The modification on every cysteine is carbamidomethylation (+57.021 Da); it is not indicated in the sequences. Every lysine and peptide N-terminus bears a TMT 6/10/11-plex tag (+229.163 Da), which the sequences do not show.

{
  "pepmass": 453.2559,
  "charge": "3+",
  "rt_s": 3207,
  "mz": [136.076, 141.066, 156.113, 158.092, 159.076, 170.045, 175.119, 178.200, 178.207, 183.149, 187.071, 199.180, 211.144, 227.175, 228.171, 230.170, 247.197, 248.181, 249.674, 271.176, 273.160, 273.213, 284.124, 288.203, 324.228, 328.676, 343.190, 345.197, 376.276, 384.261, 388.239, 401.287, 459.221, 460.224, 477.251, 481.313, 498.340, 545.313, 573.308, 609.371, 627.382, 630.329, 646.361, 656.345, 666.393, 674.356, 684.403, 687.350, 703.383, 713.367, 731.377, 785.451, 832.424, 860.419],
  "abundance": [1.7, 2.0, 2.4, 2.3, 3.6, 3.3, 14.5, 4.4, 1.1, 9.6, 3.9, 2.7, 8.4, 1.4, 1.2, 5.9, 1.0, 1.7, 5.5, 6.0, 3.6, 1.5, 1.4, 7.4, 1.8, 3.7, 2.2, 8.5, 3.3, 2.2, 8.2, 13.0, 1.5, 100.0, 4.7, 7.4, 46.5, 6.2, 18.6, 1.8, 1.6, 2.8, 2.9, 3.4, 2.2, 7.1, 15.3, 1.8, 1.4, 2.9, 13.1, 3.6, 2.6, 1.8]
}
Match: DDITGEPLIR, confident, 99%
Monoisotopic mass: 1356.7452 Da; Cleavages seen: 9 of 9; Taxon: Mus musculus; Precursor neutral mass: 1356.746 Da
Interpreted peaks: 175.12 y1; 288.20 y2; 401.29 y3; 498.34 y4; 249.67 y4++; 627.38 y5; 684.40 y6; 785.45 y7; 345.20 b1; 460.22 b2; 573.31 b3; 674.36 b4; 731.38 b5; 860.42 b6; 158.09 y1-NH3; 271.18 y2-NH3; 384.26 y3-NH3; 481.31 y4-NH3; 609.37 y5-H2O; 666.39 y6-H2O; 656.35 b4-H2O; 713.37 b5-H2O; 545.31 a3; 646.36 a4; 703.38 a5; 832.42 a6; 141.07 TG-H2O internal; 159.08 TG internal; 183.15 PL-CO internal; 187.07 GE internal; 199.18 LI-CO internal; 211.14 PL internal; 227.18 LI internal; 284.12 GEP internal; 324.23 PLI internal; 230.17 whole tag

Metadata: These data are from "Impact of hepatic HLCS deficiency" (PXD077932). Source organism: Mus musculus. Recorded for this sample: run type: fraction series; material: liver; genotype: Hlcs floxed; time: 24 h fasted; tmt mix: eGFP-injected control and iCre-injected Hlcs liver knockout; fraction: 12. Protein cleavage by trypsin. Instrument: Orbitrap Fusion Lumos; fragmentation: HCD.